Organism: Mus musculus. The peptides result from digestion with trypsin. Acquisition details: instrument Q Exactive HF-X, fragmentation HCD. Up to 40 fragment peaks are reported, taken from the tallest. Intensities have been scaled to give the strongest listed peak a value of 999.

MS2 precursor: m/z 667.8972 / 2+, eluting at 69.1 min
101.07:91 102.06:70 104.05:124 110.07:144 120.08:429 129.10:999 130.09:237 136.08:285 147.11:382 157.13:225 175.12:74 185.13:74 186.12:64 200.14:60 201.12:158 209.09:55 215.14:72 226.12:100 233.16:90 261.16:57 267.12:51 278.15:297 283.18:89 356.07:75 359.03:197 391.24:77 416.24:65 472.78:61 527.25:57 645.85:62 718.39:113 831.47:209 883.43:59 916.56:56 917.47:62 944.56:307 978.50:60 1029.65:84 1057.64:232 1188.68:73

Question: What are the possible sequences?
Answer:
  YGRIVEILLMK (confident)

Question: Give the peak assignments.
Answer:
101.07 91 ?
102.06 70 E immonium
104.05 124 M immonium
110.07 144 ?
120.08 429 ?
129.10 999 y_1-H2O
130.09 237 y_1-NH3
136.08 285 Y immonium
147.11 382 y_1
157.13 225 ?
175.12 74 ?
185.13 74 ?
186.12 64 ?
200.14 60 ?
201.12 158 ?
209.09 55 ?
215.14 72 ?
226.12 100 ?
233.16 90 ?
261.16 57 ?
267.12 51 ?
278.15 297 y_2
283.18 89 ?
356.07 75 ?
359.03 197 ?
391.24 77 y_3
416.24 65 b_7++
472.78 61 b_8++
527.25 57 ?
645.85 62 ?
718.39 113 b_6
831.47 209 b_7
883.43 59 ?
916.56 56 a_8
917.47 62 ?
944.56 307 b_8
978.50 60 ?
1029.65 84 a_9
1057.64 232 b_9
1188.68 73 b_10

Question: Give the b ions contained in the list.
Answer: b6, b7, b8, b9 and b10.

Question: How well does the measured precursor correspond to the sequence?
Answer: Taking 667.8969 as the calculated m/z, the error equals +0.5 ppm.

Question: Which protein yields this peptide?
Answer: RNA binding motif protein, X-linked-like-1 (Rbmxl1, Q91VM5), residues 31 to 41 (not unique: other genes encoding it, 1).

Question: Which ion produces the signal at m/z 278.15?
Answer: m/z 278.15 corresponds to y_2, i.e. the last 2 residues (MK), charge 1+.